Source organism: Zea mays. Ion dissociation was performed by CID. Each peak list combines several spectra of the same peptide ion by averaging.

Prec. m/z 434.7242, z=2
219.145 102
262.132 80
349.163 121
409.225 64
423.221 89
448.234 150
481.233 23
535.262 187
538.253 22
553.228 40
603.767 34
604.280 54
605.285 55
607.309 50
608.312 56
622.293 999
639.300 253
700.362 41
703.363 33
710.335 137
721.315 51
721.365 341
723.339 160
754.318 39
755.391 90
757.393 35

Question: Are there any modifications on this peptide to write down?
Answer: Nope.

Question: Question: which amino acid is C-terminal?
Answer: Lysine, symbol K.

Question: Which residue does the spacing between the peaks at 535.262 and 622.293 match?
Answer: The separation is 87.031, consistent with serine (S) at residue mass 87.032.

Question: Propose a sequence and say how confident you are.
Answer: FVSSVSDK (99%)

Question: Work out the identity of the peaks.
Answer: 622.293 is y6, 721.365 is y7, 535.262 is y5, 448.234 is y4, 349.163 is y3, 219.145 is a2, 262.132 is y2, 605.285 is y6-NH3, 604.280 is y6-H2O, 607.309 is b6, 703.363 is y7-H2O